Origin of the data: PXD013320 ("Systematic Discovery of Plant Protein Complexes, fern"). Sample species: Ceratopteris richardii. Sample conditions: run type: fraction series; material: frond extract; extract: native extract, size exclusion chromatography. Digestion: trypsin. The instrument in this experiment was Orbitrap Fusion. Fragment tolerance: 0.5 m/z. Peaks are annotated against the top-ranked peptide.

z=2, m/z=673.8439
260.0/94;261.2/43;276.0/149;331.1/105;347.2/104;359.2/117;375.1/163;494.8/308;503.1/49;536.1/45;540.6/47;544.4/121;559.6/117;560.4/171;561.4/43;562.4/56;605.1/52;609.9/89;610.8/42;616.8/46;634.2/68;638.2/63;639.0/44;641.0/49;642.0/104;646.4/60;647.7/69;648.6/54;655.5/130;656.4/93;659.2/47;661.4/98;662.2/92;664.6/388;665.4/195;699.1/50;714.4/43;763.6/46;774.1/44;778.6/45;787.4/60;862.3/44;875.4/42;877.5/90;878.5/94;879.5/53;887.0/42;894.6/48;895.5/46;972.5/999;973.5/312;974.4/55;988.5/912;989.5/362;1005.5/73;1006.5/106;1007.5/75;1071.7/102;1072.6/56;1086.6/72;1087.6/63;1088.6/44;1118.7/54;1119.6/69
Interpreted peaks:
y3 +GGK 261.2
y5 +EL 503.1
y6 +M 634.2
y8 +LQ 875.4
y9 +P 972.5
y10 +V 1071.7
y11++ +M[Oxidation] 609.9
b3 +AGM[Oxidation] 276.0
b4 +V 375.1
b10 1086.6
a4 347.2
prec-H2O++ 664.6
y10 isotope 1072.6
b10 isotope 1087.6
Peptide call: AGM[Oxidation]VPLQMELGGK
Reliability: 0.65
Other contenders: AGMVPLQM[Oxidation]ELGGK (confidence 0.30)
These differ only in where the modification sits.
Precursor neutral mass: 1345.673 Da